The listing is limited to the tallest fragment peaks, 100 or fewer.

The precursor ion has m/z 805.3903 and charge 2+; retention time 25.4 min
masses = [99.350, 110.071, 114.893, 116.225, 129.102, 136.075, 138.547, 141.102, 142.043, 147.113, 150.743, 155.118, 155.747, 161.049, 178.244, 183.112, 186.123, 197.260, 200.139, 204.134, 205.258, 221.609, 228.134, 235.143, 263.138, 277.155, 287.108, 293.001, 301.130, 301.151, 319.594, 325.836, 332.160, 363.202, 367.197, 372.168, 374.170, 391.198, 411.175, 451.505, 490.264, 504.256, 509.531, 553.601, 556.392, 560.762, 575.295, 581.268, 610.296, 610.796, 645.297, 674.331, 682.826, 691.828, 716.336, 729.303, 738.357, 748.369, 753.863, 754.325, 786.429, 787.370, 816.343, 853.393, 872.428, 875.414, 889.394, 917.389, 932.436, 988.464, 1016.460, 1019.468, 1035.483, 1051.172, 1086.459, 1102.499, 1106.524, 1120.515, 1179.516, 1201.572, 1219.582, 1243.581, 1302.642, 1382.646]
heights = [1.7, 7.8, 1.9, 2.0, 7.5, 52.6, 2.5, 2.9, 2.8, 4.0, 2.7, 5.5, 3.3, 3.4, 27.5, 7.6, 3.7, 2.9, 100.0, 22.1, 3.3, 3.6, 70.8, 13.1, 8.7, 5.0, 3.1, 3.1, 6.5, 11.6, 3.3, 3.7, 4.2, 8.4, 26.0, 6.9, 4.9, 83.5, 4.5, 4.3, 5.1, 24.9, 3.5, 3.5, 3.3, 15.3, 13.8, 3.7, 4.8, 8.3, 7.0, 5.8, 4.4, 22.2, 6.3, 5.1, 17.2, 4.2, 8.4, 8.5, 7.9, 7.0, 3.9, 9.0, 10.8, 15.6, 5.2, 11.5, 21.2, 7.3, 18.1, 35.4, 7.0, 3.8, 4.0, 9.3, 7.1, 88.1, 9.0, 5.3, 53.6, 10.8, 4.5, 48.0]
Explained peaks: {"110.071": "immonium H", "129.102": "y1-H2O", "136.075": "immonium Y", "147.113": "y1", "186.123": "y2-H2O", "200.139": "a2", "204.134": "y2", "228.134": "b2", "235.143": "internal YV-CO", "263.138": "internal YV", "277.155": "internal LY", "301.130": "internal HY", "363.202": "a3", "367.197": "y3", "372.168": "internal HYA", "374.170": "b3-NH3", "391.198": "b3", "490.264": "b4", "504.256": "y4", "560.762": "y10++", "575.295": "y5", "610.296": "y11++", "682.826": "y12-H2O++", "691.828": "y12++", "738.357": "y6", "748.369": "y13++", "872.428": "b8", "875.414": "y7", "932.436": "y8", "1019.468": "y9", "1035.483": "b9", "1102.499": "y10-H2O", "1106.524": "b10", "1120.515": "y10", "1201.572": "y11-H2O", "1219.582": "y11", "1243.581": "b11", "1382.646": "y12"}
Peptide: NLYVTSGHYAHYGK (prob. 0.99)
Molecular formula: C74H104N20O21; Theoretical neutral mass: 1608.7685 Da; Precursor mass error: -1.5 ppm; Explained intensity: 76%; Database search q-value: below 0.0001; Protein's organism: Prevotella intermedia

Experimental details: The sample is from Prevotella intermedia ATCC 25611 = DSM 20706. Digest: trypsin. Source instrument: Orbitrap Fusion Lumos.